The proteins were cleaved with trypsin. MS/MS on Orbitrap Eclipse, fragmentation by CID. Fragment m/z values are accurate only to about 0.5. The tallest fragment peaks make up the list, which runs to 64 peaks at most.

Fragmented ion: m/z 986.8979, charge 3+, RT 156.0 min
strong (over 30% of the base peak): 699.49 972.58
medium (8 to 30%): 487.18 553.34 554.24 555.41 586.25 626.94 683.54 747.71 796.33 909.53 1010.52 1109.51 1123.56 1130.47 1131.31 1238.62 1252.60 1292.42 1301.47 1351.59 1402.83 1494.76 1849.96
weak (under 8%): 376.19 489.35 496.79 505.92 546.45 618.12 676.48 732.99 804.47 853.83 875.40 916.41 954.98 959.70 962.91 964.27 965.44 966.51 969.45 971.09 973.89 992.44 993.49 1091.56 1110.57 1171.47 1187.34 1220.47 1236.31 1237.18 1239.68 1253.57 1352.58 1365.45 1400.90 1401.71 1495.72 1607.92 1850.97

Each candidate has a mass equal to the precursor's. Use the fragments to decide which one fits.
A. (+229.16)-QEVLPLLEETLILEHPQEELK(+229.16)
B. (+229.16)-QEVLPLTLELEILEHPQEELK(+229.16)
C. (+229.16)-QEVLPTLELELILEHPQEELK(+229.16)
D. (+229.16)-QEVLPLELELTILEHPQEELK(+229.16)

Best fit: B
Totals of matched b and y ions: 27 for A, 31 for B, 28 for C and 26 for D.

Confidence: 0.99
What each peak is:
376.19 → y(1)
489.35 → y(2)
875.40 → y(5)
972.58 → y(6)
1109.51 → y(7)
1238.62 → y(8)
1351.59 → y(9)
676.48 → y(9)(2+)
732.99 → y(10)(2+)
853.83 → y(12)(2+)
1130.47 → y(17)(2+)
1187.34 → y(18)(2+)
1301.47 → y(20)(2+)
487.18 → b(2)
586.25 → b(3)
699.49 → b(4)
796.33 → b(5)
1010.52 → b(7)
1123.56 → b(8)
1252.60 → b(9)
626.94 → b(9)(2+)
683.54 → b(10)(2+)
1494.76 → b(11)
747.71 → b(11)(2+)
1607.92 → b(12)
804.47 → b(12)(2+)
1849.96 → b(14)
1091.56 → y(7)-H2O
1220.47 → y(8)-H2O
992.44 → b(7)-H2O
993.49 → b(7)-NH3
916.41 → b(14)-H2O(2+)
909.53 → b(6) or y(13)-H2O(2+)
1292.42 → b(20)(2+) or y(20)-H2O(2+)
1110.57 → y(7)+i
1239.68 → y(8)+i
1253.57 → b(9)+i
1352.58 → y(9)+i
1495.72 → b(11)+i
1850.97 → b(14)+i